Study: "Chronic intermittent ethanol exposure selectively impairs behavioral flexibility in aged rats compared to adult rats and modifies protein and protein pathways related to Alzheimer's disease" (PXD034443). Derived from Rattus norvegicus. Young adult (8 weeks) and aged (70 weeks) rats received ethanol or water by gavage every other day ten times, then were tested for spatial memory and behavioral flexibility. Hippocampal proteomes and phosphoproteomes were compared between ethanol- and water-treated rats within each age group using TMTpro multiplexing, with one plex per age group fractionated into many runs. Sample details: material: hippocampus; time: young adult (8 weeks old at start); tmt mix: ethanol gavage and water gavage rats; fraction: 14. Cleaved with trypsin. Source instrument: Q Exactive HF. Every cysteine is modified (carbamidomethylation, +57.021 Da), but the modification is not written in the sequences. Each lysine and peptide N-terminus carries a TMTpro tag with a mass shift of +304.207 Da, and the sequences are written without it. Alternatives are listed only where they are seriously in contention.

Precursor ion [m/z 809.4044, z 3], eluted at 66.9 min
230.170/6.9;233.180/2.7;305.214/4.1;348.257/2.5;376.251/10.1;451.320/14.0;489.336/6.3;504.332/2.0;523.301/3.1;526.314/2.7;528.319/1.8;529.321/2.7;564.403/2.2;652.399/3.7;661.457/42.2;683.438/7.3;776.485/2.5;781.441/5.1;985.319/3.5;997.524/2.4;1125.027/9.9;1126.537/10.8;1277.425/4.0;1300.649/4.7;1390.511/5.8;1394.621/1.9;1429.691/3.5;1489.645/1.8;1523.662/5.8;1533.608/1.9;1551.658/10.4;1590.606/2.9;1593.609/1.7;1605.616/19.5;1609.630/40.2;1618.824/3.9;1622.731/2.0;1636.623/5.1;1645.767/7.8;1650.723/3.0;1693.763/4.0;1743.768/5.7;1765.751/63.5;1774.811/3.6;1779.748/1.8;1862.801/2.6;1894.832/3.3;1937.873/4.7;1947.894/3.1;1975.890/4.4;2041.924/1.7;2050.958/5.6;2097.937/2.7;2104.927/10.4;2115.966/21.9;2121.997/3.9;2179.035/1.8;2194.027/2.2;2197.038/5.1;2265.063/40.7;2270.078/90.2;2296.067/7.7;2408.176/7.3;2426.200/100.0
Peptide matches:
- ALYESEENCEVDPIK, carrying a sodium ion in place of a proton (+21.982 Da) at an undetermined site (prob. 90%)
Protein: Ras/Rap GTPase-activating protein SynGAP (Syngap1, Q9QUH6)
Species: Rattus norvegicus
Observed mass: 2425.191 Da
Marked peaks:
cleaved tag	305.214
a1	348.257
b1	376.251
y1	451.320
b2	489.336
y2	564.403
b3	652.399
y3	661.457
y4	776.485
b4	781.441
b6	997.524
y8	1300.649
y9	1429.691
a10	1523.662
b10	1551.658
a11	1622.731
y11	1645.767
b11	1650.723
b12	1765.751
y12	1774.811
b13	1862.801
y13	1937.873
a14	1947.894
b14	1975.890
y14	2050.958
precursor	2426.200